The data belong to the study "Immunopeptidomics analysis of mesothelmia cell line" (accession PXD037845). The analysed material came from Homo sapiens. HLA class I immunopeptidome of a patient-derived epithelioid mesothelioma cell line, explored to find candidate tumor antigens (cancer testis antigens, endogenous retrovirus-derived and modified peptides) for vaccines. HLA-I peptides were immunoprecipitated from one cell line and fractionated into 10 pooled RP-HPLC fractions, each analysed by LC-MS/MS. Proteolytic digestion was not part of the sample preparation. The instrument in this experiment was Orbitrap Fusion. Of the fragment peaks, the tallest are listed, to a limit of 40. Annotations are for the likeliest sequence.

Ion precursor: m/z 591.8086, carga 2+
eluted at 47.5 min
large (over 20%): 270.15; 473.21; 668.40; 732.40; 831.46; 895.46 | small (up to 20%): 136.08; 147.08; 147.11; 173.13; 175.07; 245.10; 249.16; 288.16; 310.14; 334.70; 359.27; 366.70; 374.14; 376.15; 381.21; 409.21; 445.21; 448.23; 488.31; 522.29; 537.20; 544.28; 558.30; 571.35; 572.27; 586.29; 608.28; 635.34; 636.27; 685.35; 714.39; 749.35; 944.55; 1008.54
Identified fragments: y1 147.11 | y3 359.27 | y4 488.31 | y5 635.34 | y6 732.40 | y6²⁺ 366.70 | y7 895.46 | y7²⁺ 448.23 | y8 1008.54 | b2 175.07 | b3 288.16 | y5-CH4SO 571.35 | y6-CH4SO 668.40 | y6-H2O 714.39 | y6-CH4SO²⁺ 334.70 | y7-CH4SO 831.46 | y8-CH4SO 944.55 | b3-H2O 270.15 | a2 147.08 | int. PM[Oxidation] 245.10 | int. PM[Oxidation]E 374.14 | int. M[Oxidation]EV 376.15 | int. PM[Oxidation]EV 473.21 | int. YPM[Oxidation]E 537.20 | int. PM[Oxidation]EVL 586.29 | imm Y 136.08
Rank 1: SSIYPM[Oxidation]EVLK (near certain, 99%)
Chemical formula: C53H87N11O17S | Intensity explained: 85% | Backbone bonds with an ion: 7 of 9 | From protein: Mitochondrial adenyl nucleotide antiporter SLC25A25 (SLC25A25, Q6KCM7) | Residues whose order the peaks leave open: V8-L9